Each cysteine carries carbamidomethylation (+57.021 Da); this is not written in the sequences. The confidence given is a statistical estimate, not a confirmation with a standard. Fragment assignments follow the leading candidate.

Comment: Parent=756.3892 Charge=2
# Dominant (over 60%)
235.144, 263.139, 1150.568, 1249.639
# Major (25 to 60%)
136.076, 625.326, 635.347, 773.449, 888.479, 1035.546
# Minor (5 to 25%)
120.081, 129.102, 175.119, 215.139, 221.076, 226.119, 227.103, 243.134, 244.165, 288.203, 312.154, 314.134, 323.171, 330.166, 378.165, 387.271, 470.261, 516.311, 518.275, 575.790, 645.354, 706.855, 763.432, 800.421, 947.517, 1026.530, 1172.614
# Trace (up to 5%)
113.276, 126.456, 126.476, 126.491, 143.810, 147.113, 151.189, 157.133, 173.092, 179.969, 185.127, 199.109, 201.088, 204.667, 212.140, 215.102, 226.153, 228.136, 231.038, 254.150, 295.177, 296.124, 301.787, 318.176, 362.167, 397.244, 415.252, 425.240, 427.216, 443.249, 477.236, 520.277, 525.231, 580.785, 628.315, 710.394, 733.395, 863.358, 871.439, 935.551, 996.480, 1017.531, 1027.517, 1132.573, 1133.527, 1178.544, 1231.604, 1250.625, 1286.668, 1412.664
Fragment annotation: 175.119 [y1] | 288.203 [y2] | 387.271 [y3] | 516.311 [y4] | 645.354 [y5] | 773.449 [y6] | 888.479 [y7] | 1035.546 [y8] | 518.275 [y8(2+)] | 1150.568 [y9] | 575.790 [y9(2+)] | 1249.639 [y10] | 625.326 [y10(2+)] | 706.855 [y11(2+)] | 263.139 [b2] | 477.236 [b4] | 1017.531 [y8-H2O] | 1132.573 [y9-H2O] | 235.144 [a2] | 215.102 [int(VD)] | 378.165 [int(YVD)] | 525.231 [int(YVDF)] | 120.081 [immonium F] | 136.076 [immonium Y]
Peptide call: VYVDFDKEEVIR [0.99]
Calculated monoisotopic mass: 1510.7668 Da
Share of listed intensity explained: 70%
Bonds covered: 11 of 11

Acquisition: The sample was obtained from Sordaria macrospora. The sample: strain: R19027 (wild type); genotype: wild type; genome: PRJNA391581; material: mycelium; time: 7 days; medium: BMM liquid medium; method: trypsin digestion, pH 8. The proteins underwent trypsin digestion.